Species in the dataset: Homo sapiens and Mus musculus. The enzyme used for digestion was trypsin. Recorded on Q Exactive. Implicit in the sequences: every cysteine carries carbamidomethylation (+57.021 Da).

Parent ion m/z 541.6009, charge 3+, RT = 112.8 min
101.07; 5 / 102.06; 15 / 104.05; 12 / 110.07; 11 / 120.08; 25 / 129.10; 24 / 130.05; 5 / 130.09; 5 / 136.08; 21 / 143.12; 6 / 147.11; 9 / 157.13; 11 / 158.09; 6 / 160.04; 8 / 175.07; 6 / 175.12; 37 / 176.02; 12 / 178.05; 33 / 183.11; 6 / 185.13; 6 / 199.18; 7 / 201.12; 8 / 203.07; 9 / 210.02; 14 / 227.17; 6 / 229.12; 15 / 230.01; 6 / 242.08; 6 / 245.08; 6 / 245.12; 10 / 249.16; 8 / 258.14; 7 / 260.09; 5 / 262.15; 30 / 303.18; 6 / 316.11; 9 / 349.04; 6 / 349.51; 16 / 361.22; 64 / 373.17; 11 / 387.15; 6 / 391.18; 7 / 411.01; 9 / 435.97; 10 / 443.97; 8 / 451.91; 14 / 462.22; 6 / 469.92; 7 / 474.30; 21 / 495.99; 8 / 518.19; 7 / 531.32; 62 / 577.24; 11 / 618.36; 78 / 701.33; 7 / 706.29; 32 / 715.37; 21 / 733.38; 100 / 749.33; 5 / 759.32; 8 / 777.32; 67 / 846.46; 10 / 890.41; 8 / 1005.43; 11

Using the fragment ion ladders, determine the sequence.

The precursor, m/z 541.6009 with charge state 3+, has neutral mass 1621.781 Da.

Start at 19.018 (water plus a proton) and follow the y series from the C-terminus:
y1 175.12: +156.10 = R
y2 262.15: +87.03 = S
y3 361.22: +99.07 = V
y4 474.30: +113.08 = L/I
y5 531.32: +57.02 = G
y6 618.36: +87.04 = S
y7 733.38: +115.02 = D
y8 846.46: +113.08 = L/I
The whole peptide (MH+) lies 776.33 above the last y ion, matching a gap, not read here

b series, reading in from the N-terminus, initial value a proton (1.007):
b ion 391.18: +390.17 = a gap, not read here
b ion 462.22: +71.04 = A
b ion 577.24: +115.02 = D
b ion 706.29: +129.05 = E
b ion 777.32: +71.03 = A
b ion 890.41: +113.09 = L/I
b ion 1005.43: +115.02 = D

From these steps alone: {390.17}ADEALDSGLVSR. L stands for leucine or isoleucine, which have the same mass.

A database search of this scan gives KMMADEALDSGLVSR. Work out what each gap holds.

- KMM: calculated 390.176, observed 390.17
Its calculated mass is 1621.780 Da, and the precursor gives 1621.781.

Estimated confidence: 99%
Fragment annotation: y7 at 733.38, y6 at 618.36, b7 at 777.32, y3 at 361.22, y5 at 531.32, y1 at 175.12, b6 at 706.29, y2 at 262.15, y4 at 474.30, y7-18 at 715.37, internal LD at 229.12, immonium E at 102.06, immonium M at 104.05, b9 at 1005.43, b5 at 577.24, internal AL-28 at 157.13, b3-18 at 373.17, y8 at 846.46, y2-17 at 245.12, internal ADE at 316.11, internal DS at 203.07, b7-18 at 759.32, internal LD-28 at 201.12, b8 at 890.41, internal SGL at 258.14, b3 at 391.18, b4 at 462.22, internal DS-28 at 175.07, y1-17 at 158.09, internal DSG-18 at 242.08, internal DE at 245.08, internal ADEA at 387.15, internal AL at 185.13, internal DSG at 260.09, a7 at 749.33